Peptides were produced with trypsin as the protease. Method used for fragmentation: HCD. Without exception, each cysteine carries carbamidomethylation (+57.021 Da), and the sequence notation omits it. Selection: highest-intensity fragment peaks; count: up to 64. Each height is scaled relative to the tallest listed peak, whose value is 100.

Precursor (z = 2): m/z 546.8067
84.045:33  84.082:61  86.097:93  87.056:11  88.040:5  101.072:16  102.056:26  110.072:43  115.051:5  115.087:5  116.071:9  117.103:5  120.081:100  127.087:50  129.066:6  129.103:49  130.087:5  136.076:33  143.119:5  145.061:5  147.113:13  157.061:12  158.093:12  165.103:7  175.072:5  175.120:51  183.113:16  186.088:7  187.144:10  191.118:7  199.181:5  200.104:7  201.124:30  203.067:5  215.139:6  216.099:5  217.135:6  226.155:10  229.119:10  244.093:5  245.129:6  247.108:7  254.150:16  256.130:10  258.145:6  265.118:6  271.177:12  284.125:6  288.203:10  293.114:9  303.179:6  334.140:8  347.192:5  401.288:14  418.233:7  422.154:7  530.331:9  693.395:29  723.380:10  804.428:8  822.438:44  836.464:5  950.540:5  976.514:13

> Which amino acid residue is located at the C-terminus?
The residue is arginine (R).

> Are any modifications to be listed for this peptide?
Yes, record carbamylation on K2.

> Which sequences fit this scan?
VK(+43.01)EYELLR
Certainty: good, 85%
Alternative assignments: (+43.01)-VKEYELLR - speculative, 5%

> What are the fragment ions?
y1 at 175.120, y2 at 288.203, y3 at 401.288, y4 at 530.331, y5 at 693.395, y6 at 822.438, b2 at 271.177, y1-NH3 at 158.093, y6-H2O at 804.428, y7-NH3 at 976.514, b2-NH3 at 254.150, int(EYE) at 422.154, Imm-E-H2O at 84.045, Imm-L/I at 86.097, Imm-E at 102.056, Imm-Y at 136.076